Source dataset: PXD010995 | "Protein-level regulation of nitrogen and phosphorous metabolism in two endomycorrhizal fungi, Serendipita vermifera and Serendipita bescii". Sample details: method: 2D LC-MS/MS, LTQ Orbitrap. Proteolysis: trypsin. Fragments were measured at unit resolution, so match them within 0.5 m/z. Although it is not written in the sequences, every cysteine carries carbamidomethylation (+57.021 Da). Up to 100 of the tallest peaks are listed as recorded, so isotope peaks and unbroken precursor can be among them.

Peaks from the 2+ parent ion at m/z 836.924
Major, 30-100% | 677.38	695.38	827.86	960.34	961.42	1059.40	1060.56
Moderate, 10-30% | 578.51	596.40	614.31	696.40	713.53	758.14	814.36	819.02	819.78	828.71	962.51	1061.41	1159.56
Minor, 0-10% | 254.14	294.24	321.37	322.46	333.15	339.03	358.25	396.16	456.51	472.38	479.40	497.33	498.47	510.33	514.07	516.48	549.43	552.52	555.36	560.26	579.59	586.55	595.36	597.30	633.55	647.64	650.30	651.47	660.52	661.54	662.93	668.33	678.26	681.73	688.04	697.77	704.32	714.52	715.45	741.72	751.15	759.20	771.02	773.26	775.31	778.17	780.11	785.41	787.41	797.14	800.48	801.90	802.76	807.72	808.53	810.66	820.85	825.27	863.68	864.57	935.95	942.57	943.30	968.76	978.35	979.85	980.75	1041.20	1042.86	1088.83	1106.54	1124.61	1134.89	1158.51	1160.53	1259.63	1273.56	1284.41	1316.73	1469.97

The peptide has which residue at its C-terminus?
Residue: lysine (K).

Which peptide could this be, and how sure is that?
  TGPTGTVVPSVQCANGK, probability 99%

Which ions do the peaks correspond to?
339.03 = b4-H2O+ | 497.33 = b6-H2O+ | 498.47 = b6-H2O+ M+1 | 596.40 = b7-H2O+ | 597.30 = b7-H2O+ M+1 | 614.31 = b7+ | 677.38 = y6+ | 678.26 = y6+ M+1 | 695.38 = b8-H2O+ | 696.40 = b8-H2O+ M+1 | 713.53 = b8+ | 714.52 = b8+ M+1 | 758.14 = y15++ or y7-H2O+ | 827.86 = precursor-H2O++ | 943.30 = y9-NH3+ | 960.34 = y9+ | 961.42 = y9+ M+1 | 978.35 = b11-H2O+ | 1059.40 = y10+ | 1060.56 = y10+ M+1 | 1106.54 = b12-H2O+ | 1124.61 = b12+ | 1158.51 = y11+ | 1259.63 = y12+ | 1316.73 = y13+

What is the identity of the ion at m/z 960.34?
The ion y9+ gives the peak at m/z 960.34; it corresponds to the last 9 residues (PSVQCANGK), charge 1+.

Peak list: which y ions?
y6, y9, y10, y11, y12 and y13.

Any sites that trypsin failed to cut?
No missed cleavages.

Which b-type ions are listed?
b7, b8 and b12.